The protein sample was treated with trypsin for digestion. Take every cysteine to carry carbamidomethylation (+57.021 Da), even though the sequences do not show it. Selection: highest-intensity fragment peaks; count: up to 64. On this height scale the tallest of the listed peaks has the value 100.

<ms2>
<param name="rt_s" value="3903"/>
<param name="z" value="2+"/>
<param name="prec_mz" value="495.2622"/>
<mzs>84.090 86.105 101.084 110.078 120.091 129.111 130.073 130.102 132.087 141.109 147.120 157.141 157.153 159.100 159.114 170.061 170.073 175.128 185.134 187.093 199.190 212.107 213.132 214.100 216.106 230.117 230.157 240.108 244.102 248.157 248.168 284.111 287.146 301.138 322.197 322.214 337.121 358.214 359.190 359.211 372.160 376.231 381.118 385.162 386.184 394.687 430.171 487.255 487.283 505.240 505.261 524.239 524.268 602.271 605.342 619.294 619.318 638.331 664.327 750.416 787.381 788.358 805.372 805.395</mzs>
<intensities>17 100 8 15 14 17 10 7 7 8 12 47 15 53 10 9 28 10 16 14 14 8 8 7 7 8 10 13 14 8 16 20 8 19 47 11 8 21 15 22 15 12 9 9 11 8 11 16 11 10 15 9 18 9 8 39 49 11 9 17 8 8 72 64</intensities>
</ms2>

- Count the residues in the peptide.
  The peptide has 8 residues.

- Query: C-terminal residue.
  Lysine, i.e. K.

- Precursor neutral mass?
  First m/z − 1.00728, then × 2: 988.510 Da.

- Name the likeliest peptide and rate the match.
  ALWNEQTK
Probability correct: 99%

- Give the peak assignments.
  b2+ at 185.134, y2-H2O+ at 230.157, y2+ at 248.157, y3-H2O+ at 358.214, y3-NH3+ at 359.190, internal NEQ at 372.160, y3+ at 376.231, y6-NH3++ at 394.687, internal WNE at 430.171, y4-H2O+ at 487.255, y4+ at 505.261, y5-NH3+ at 602.271, y5+ at 619.294, y6-H2O+ at 787.381, y6-NH3+ at 788.358, y6+ at 805.395

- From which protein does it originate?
  Adenylosuccinate lyase (purB, P56468, Helicobacter pylori), residues 12 to 19.